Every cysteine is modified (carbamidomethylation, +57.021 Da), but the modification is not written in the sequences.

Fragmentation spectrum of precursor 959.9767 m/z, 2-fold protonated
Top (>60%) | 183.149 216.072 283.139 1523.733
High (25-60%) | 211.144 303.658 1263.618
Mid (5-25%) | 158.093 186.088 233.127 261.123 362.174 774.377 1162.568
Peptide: NAPLPYTTSSLQQDAANK
Chance of being right: 90%
PTMs: none
Theoretical neutral mass: 1917.9432 Da
Precursor error: -2.3 ppm
Matched intensity: 72%
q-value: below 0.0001
Observed mass: 1917.939 Da
Order taken from the database: N1-A2, P5-Y6, T8-L11, Q12-K18
Peak assignments:
  1523.73 y14
  283.14 b3
  183.15 PL-CO internal
  211.14 PL internal
  1263.62 y12
  186.09 b2
  233.13 PY-CO internal
  1162.57 y11
  261.12 PY internal
  158.09 a2
  774.38 y7

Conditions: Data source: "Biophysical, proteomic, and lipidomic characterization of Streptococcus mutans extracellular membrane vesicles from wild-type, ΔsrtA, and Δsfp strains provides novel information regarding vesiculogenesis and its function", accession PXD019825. Sample organism: Streptococcus mutans serotype C. Sample conditions: material: cytoplasmic membrane; medium: Terleckyj defined medium; genotype: wild type. The protein sample was treated with trypsin for digestion. MS/MS acquired on Q Exactive HF.